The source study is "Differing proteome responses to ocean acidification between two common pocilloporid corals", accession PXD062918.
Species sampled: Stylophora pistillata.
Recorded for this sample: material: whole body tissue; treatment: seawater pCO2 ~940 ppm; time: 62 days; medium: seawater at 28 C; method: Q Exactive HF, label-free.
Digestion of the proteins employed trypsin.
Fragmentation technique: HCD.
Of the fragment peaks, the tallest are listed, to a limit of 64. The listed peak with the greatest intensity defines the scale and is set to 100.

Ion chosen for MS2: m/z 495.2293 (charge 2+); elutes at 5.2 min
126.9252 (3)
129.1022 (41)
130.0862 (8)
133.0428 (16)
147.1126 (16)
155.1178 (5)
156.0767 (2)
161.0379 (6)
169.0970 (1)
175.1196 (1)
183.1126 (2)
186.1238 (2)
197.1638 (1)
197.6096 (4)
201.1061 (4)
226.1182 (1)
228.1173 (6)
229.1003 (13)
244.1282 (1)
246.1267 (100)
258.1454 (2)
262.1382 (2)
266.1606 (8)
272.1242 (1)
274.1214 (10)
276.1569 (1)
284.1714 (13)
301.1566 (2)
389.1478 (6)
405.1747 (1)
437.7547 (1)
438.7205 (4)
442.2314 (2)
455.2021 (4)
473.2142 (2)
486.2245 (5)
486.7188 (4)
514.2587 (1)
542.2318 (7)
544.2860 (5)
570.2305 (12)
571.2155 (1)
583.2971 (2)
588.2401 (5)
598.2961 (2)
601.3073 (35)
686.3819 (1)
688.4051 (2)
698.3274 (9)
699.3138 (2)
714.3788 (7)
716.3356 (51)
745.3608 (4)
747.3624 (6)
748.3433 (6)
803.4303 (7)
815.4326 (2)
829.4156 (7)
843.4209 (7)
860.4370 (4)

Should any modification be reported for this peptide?
Yes, the peptide bears carbamidomethylation on C1.

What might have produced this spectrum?
C(cam)IDGPYHK, 99%

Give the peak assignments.
147.1126: y1, 284.1714: y2, 544.2860: y4, 601.3073: y5, 301.1566: y5++, 716.3356: y6, 829.4156: y7, 274.1214: b2, 389.1478: b3, 129.1022: y1-H2O, 130.0862: y1-NH3, 266.1606: y2-H2O, 698.3274: y6-H2O, 699.3138: y6-NH3, 133.0428: a1, 246.1267: a2, 486.2245: precursor-H2O++, 486.7188: precursor-NH3++, 455.2021: int(GPYH)